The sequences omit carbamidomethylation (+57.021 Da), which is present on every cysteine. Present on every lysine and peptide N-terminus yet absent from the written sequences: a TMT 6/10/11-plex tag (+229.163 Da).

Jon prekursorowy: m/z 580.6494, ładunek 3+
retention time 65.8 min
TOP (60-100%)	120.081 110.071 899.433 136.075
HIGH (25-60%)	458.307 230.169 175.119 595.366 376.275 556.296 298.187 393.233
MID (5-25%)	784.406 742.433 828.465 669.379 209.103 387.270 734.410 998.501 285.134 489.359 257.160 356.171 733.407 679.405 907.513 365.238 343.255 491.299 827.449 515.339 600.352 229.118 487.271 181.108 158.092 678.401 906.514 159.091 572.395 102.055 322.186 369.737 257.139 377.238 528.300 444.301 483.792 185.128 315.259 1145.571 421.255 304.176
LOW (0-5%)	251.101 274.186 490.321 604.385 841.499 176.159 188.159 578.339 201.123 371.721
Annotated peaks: 175.119 (y1), 274.186 (y2), 387.270 (y3), 458.307 (y4), 595.366 (y5), 298.187 (y5 2+), 742.433 (y6), 371.721 (y6 2+), 841.499 (y7), 421.255 (y7 2+), 393.233 (b1), 556.296 (b2), 669.379 (b3), 784.406 (b4), 899.433 (b5), 998.501 (b6), 1145.571 (b7), 158.092 (y1-NH3), 257.160 (y2-NH3), 578.339 (y5-NH3), 365.238 (a1), 528.300 (a2), 181.108 (internal HA-CO), 185.128 (internal AL), 201.123 (internal ID-CO), 209.103 (internal HA), 229.118 (internal ID), 257.139 (internal FH-CO), 285.134 (internal FH), 322.186 (internal HAL), 356.171 (internal FHA), 110.071 (imm. H), 120.081 (imm. F), 136.075 (imm. Y), 230.169 (intact tag)
Best match: YYIDDVFHALVR
Confidence: 0.99
Modifications: only the fixed ones | Molecular formula: C80[13C]4H123N18[15N]O21 | Precursor error: +1.0 ppm | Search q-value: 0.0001 | From protein: GTP-binding protein Rit1 (RIT1, Q92963) | Residues: 169-180 | Species: Homo sapiens | Measured neutral mass: 1738.926 Da | Residues the ladder does not order: none

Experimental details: Origin (species): Homo sapiens. Sample conditions: strain: A549; material: cells; time: 3 days after transfection; medium: DMEM with 10% fetal calf serum; mixed conditions: siControl and siKMT9alpha knock-down, 4 replicates each. Proteins were subjected to digestion with trypsin. Which instrument and fragmentation? Q Exactive and HCD.